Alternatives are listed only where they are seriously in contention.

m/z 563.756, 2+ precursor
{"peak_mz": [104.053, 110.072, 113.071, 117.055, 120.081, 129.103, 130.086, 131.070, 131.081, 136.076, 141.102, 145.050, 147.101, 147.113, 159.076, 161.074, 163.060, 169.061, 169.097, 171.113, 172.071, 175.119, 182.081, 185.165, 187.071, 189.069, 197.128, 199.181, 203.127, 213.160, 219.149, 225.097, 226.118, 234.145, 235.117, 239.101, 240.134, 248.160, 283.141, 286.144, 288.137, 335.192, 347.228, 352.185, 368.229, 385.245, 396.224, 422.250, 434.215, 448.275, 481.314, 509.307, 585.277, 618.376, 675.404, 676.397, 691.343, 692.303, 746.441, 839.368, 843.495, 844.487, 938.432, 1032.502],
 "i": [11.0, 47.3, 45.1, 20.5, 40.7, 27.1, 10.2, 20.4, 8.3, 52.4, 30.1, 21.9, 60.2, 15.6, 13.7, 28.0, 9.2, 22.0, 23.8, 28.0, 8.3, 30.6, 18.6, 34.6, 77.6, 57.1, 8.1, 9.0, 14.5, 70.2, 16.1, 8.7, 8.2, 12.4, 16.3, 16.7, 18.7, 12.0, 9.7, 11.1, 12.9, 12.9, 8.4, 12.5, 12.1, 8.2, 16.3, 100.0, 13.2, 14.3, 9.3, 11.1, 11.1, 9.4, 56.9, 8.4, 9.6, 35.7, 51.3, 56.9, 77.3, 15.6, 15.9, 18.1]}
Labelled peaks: Imm-M 104.053; Imm-F 120.081; a2 161.074; y1 175.119; b2 189.069; b3 288.137; y3 434.215; y5 692.303; y6 839.368; y7 938.432
First choice: GMVFEEMQR
How sure: very high
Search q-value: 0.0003 | Protein's organism: Chlamydomonas reinhardtii

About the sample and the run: The sample was prepared from Chlamydomonas reinhardtii. The proteins underwent trypsin digestion. Spectra were recorded on Q Exactive HF using HCD fragmentation.